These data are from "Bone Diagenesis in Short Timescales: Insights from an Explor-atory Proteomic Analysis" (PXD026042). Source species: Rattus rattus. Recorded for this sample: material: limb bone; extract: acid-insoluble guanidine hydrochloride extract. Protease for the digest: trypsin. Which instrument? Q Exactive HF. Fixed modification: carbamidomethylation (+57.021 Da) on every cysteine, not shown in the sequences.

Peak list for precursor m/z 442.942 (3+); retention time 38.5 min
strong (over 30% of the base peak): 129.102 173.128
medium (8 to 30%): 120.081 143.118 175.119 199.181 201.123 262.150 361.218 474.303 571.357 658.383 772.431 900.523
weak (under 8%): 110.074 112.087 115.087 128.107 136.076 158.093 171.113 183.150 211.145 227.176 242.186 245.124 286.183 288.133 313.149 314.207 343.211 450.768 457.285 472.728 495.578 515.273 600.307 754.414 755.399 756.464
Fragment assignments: R-NH3 immonium at 112.087 | y1-NH3 at 158.093 | a2 at 173.128 | y1 at 175.119 | int(PL-CO) at 183.150 | int(LL-CO) at 199.181 | b2 at 201.123 | int(PL) at 211.145 | int(LL) at 227.176 | int(LK) at 242.186 | y2-NH3 at 245.124 | y2 at 262.150 | y5++ at 286.183 | b3 at 314.207 | y3-H2O at 343.211 | y3 at 361.218 | y8++ at 450.768 | y4 at 474.303 | y5 at 571.357 | y6 at 658.383 | y7-H2O at 754.414 | y7-NH3 at 755.399 | b7 at 756.464 | y7 at 772.431 | y8 at 900.523
Top hit: SLLLKNSPLVSR
Match probability: 0.99
Formula: C59H107N17O17 | Cleavages seen: 10 of 11 | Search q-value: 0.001 | Specificity: one end was not made by the enzyme | Order not fixed by the main ion series: S1-L2